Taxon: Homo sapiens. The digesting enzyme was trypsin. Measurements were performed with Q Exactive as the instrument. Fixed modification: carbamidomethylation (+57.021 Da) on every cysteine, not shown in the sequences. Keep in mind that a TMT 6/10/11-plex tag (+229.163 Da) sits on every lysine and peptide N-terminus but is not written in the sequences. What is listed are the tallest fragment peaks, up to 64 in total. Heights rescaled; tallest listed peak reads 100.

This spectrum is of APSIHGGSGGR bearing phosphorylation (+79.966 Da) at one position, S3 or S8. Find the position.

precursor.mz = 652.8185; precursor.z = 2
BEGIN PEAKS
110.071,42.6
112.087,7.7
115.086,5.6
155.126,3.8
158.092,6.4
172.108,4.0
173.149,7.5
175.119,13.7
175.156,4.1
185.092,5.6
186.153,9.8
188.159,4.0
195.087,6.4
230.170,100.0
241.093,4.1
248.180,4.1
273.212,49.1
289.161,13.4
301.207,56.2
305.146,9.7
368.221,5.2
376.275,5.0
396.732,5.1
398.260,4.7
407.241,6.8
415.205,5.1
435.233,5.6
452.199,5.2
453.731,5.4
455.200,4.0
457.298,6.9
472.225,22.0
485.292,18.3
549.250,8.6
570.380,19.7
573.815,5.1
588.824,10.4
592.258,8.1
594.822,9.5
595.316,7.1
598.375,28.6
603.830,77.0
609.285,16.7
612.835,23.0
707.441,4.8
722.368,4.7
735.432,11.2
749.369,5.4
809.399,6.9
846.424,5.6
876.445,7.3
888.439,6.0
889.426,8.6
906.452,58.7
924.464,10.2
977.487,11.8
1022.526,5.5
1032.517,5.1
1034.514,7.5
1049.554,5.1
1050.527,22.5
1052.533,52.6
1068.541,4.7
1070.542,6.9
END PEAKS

Site: S8. Peptide: APSIHGGS[Phospho]GGR. b3 at 485.292, b4 at 598.375 and b5 at 735.432 can be explained by S8 but not by S3.

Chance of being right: 0.99
Matched peaks:
110.071  Imm-H
112.087  Imm-R-NH3
158.092  y1-NH3
175.119  y1
185.092  internal PS
195.087  internal HG
230.170  intact tag
273.212  a1
289.161  y3
301.207  b1
305.146  y7-H3PO4++
368.221  b5++
396.732  b6++
398.260  b2
415.205  y5-H3PO4
435.233  internal PSIH
453.731  y10-H3PO4++
457.298  a3
472.225  y6-H3PO4
485.292  b3
570.380  a4
598.375  b4
603.830  parent-H3PO4++
609.285  y7-H3PO4
707.441  a5
722.368  y8-H3PO4
735.432  b5
809.399  y9-H3PO4
906.452  y10-H3PO4